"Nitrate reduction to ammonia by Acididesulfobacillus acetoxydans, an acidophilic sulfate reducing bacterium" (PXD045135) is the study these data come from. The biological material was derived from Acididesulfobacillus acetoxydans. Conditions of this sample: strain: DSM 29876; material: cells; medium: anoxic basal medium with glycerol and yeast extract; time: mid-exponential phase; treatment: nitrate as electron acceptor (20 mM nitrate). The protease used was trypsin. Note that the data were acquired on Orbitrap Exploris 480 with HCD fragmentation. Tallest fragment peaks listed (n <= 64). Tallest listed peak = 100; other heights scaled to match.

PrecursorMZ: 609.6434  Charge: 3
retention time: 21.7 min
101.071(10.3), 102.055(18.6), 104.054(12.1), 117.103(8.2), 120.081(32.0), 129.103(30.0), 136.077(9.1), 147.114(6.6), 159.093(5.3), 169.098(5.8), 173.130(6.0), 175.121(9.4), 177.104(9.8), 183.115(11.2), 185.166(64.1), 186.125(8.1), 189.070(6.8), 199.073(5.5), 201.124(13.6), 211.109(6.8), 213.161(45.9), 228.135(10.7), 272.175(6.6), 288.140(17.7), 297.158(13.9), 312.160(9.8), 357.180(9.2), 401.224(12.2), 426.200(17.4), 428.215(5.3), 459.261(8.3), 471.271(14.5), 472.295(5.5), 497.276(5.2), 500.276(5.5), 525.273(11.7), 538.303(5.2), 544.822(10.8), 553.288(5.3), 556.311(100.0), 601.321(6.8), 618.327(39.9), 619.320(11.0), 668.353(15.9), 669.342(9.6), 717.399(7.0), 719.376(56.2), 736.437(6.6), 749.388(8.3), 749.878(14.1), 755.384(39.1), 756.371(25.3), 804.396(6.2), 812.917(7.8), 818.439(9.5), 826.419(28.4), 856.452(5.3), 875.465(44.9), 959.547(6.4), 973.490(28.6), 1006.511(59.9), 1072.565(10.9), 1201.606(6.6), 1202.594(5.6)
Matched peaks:
imm Q 101.071
imm E 102.055
imm F 120.081
a2+ 173.130
y1+ 175.121
b2-H2O+ 183.115
b2+ 201.124
internal PAQ 297.158
b3-H2O+ 312.160
internal QEV 357.180
internal EPAQ 426.200
internal AQEV 428.215
y4+ 471.271
internal PAQEV 525.273
y6+ 668.353
y14++ 749.388
y7+ 755.384
y8+ 826.419
y9+ 973.490
y10+ 1072.565
y11+ 1201.606
Proposed peptide: LSEPAQEVFASNT(-h2o)PAQR (confidence 80%); or LSEPAQEVFAS(-h2o)NTPAQR (confidence 10%)
The doubt is over which residue is modified.
Species: Acididesulfobacillus acetoxydans; Neutral mass: 1825.908 Da